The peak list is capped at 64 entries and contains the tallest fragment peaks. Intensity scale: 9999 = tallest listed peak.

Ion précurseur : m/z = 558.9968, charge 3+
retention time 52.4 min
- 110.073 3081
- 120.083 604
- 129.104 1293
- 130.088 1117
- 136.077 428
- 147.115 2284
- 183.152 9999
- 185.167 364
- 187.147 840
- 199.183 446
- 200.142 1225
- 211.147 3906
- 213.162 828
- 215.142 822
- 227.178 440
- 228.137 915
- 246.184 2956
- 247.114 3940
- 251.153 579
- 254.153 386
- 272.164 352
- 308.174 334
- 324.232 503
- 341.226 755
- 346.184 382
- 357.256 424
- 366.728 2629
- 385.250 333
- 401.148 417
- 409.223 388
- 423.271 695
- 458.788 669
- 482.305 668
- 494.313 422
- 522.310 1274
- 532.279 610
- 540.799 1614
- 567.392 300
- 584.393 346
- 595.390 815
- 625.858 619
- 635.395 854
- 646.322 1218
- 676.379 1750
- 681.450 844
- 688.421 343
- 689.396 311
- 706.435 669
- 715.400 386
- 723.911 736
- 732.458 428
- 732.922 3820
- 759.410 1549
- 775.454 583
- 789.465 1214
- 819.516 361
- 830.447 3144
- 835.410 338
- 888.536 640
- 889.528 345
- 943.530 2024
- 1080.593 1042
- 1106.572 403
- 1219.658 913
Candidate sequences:
- PILTGIHLALNGNDVK: very high
Molecular formula: C75H127N21O22
Theoretical neutral mass: 1673.9465 Da
Bonds covered: 13 of 15
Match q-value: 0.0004
Observed mass: 1673.969 Da
Marked peaks:
- 110.073 3081 (imm(H))
- 120.083 604 (n/a)
- 129.104 1293 (y1-H2O)
- 130.088 1117 (y1-NH3)
- 136.077 428 (n/a)
- 147.115 2284 (y1)
- 183.152 9999 (a2)
- 185.167 364 (n/a)
- 187.147 840 (internal LT-CO)
- 199.183 446 (internal IL-CO)
- 200.142 1225 (internal LN-CO)
- 211.147 3906 (b2)
- 213.162 828 (n/a)
- 215.142 822 (internal LT)
- 227.178 440 (internal IL)
- 228.137 915 (internal LN)
- 246.184 2956 (y2)
- 247.114 3940 (n/a)
- 251.153 579 (internal IH)
- 254.153 386 (internal LTG-H2O)
- 272.164 352 (internal LTG)
- 308.174 334 (internal GIH)
- 324.232 503 (b3)
- 341.226 755 (n/a)
- 346.184 382 (n/a)
- 357.256 424 (n/a)
- 366.728 2629 (b7^2)
- 385.250 333 (internal ILTG)
- 401.148 417 (internal NGND)
- 409.223 388 (internal TGIH)
- 423.271 695 (b8^2)
- 458.788 669 (b9^2)
- 482.305 668 (b5)
- 494.313 422 (n/a)
- 522.310 1274 (n/a)
- 532.279 610 (y5)
- 540.799 1614 (y10^2)
- 567.392 300 (a6)
- 584.393 346 (n/a)
- 595.390 815 (b6)
- 625.858 619 (y12^2)
- 635.395 854 (n/a)
- 646.322 1218 (y6)
- 676.379 1750 (y13^2)
- 681.450 844 (n/a)
- 688.421 343 (n/a)
- 689.396 311 (n/a)
- 706.435 669 (n/a)
- 715.400 386 (b14^2)
- 723.911 736 (y14-H2O^2)
- 732.458 428 (n/a)
- 732.922 3820 (y14^2)
- 759.410 1549 (y7)
- 775.454 583 (n/a)
- 789.465 1214 (y15^2)
- 819.516 361 (n/a)
- 830.447 3144 (y8)
- 835.410 338 (n/a)
- 888.536 640 (n/a)
- 889.528 345 (n/a)
- 943.530 2024 (y9)
- 1080.593 1042 (y10)
- 1106.572 403 (n/a)
- 1219.658 913 (n/a)

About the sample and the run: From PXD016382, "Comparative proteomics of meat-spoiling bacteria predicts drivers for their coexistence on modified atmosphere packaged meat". Recorded for this sample: material: bacterial cells; medium: meat simulation medium; time: exponential growth phase. Protein digestion was performed with trypsin. MS instrument: Q Exactive HF-X | fragmentation: HCD.